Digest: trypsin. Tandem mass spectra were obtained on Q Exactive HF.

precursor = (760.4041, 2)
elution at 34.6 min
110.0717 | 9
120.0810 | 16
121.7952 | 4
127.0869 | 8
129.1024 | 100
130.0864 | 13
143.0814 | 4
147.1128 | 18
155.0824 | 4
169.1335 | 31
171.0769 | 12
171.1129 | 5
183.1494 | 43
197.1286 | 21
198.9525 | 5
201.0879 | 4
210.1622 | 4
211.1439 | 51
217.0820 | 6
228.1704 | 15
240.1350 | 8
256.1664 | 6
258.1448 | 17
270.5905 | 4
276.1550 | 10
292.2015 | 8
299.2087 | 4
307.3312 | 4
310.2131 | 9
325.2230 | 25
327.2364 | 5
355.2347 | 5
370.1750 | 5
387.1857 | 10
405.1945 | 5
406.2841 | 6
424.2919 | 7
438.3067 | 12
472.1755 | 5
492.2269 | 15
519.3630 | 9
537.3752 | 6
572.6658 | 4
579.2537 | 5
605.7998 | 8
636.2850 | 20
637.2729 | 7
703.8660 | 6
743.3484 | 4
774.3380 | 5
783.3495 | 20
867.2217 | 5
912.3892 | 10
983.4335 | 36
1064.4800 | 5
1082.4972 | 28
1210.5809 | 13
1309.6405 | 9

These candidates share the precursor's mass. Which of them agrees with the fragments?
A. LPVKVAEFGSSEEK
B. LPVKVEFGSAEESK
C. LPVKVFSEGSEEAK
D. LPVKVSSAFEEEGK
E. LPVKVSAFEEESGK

A, which is LPVKVAEFGSSEEK. Matched ions (b and y): 18 for A, 12 for B, 12 for C, 13 for D and 12 for E.

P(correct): 99%
Matched peaks:
120.0810  imm F
129.1024  y1-H2O+
130.0864  y1-NH3+
147.1128  y1+
169.1335  int. PV-CO
171.1129  int. VA
183.1494  a2+
197.1286  int. PV
201.0879  int. AE
211.1439  b2+
217.0820  int. SE
228.1704  int. VK
258.1448  y2-H2O+
276.1550  y2+
292.2015  b3-H2O+
299.2087  int. KVA
310.2131  b3+
325.2230  int. PVK
327.2364  int. VKV
387.1857  y3-H2O+
405.1945  y3+
424.2919  int. PVKV
438.3067  b4+
492.2269  y4+
519.3630  b5-H2O+
537.3752  b5+
579.2537  y5+
605.7998  y11++
636.2850  y6+
703.8660  y13++
783.3495  y7+
912.3892  y8+
983.4335  y9+
1064.4800  y10-H2O+
1082.4972  y10+
1210.5809  y11+
1309.6405  y12+